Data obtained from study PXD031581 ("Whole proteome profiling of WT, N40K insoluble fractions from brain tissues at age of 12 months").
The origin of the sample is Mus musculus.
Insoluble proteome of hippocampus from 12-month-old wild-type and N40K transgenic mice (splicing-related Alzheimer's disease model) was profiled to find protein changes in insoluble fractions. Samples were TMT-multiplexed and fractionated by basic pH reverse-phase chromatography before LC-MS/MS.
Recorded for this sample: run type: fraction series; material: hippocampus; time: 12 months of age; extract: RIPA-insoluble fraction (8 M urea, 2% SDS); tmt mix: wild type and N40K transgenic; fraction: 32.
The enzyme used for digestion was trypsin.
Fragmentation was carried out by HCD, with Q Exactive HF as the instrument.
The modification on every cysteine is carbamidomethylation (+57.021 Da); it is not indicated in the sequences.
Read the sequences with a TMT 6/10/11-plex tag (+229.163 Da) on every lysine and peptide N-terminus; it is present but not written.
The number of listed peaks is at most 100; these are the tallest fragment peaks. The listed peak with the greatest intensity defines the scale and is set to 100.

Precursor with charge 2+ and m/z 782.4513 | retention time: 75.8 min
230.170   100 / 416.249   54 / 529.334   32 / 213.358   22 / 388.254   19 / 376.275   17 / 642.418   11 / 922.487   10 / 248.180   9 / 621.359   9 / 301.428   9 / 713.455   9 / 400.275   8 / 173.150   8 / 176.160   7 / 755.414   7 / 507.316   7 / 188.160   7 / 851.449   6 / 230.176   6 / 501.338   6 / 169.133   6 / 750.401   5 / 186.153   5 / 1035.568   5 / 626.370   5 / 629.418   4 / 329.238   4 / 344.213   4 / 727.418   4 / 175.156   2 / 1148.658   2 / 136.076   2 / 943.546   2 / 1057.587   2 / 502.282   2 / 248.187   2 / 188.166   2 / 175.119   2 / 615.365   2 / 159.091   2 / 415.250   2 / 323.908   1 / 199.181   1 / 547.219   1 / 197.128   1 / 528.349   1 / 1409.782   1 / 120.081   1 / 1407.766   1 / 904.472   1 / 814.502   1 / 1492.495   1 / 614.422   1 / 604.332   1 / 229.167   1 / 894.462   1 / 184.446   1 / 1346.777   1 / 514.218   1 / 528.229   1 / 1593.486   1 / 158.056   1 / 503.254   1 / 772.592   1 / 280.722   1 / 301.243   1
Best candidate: WIIATENMK, firm, 99%
Modified residues: only the fixed ones
Molecular formula: C66[13C]8H120N14[15N]2O18S
Precursor error: -1.0 ppm
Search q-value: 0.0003
Protein match: Large ribosomal subunit protein uL2m (Mrpl2, Q9D773)
Position in protein: 151-159
Taxon: Mus musculus
Residues whose order the peaks leave open: none
Labelled peaks: 159.091 (W immonium); 230.170 (tag ion); 376.275 (y1); 388.254 (a1); 416.249 (b1); 501.338 (a2); 507.316 (y2); 529.334 (b2); 604.332 (y3-NH3); 614.422 (a3); 621.359 (y3); 642.418 (b3); 713.455 (b4); 750.401 (y4); 814.502 (b5); 851.449 (y5); 904.472 (y6-H2O); 922.487 (y6); 943.546 (b6); 1035.568 (y7); 1057.587 (b7); 1148.658 (y8)